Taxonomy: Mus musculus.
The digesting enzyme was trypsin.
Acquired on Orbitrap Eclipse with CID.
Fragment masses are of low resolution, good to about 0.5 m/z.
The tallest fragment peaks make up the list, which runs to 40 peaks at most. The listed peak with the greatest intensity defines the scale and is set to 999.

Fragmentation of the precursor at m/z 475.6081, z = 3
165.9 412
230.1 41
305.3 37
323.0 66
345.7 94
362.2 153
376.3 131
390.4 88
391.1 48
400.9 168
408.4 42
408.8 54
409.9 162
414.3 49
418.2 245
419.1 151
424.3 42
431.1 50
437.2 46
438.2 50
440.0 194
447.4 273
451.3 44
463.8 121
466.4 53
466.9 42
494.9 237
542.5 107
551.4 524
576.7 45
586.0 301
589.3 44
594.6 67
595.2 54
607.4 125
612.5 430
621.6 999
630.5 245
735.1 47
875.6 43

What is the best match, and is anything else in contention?
[TMTpro]-LGNTQGIISAF - 99%

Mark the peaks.
165.9 -> y1, 345.7 -> b4²⁺, 390.4 -> a1, 400.9 -> b5-H2O²⁺, 409.9 -> b5²⁺, 418.2 -> b1, 437.2 -> y4, 438.2 -> b6²⁺, 447.4 -> a2, 494.9 -> b7²⁺, 542.5 -> b8-H2O²⁺, 551.4 -> b8²⁺, 586.0 -> b9-H2O²⁺, 607.4 -> y6, 621.6 -> b10-H2O²⁺, 630.5 -> b10²⁺, 875.6 -> b6

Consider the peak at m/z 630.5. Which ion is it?
You are looking at b10²⁺ at m/z 630.5, which corresponds to the first 10 residues (LGNTQGIISA), charge 2+.

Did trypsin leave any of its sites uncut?
Zero missed sites.

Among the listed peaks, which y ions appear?
y1, y4 and y6.

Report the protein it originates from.
ATP synthase peripheral stalk subunit OSCP, mitochondrial (Atp5po, Q9DB20), residues 118 to 128.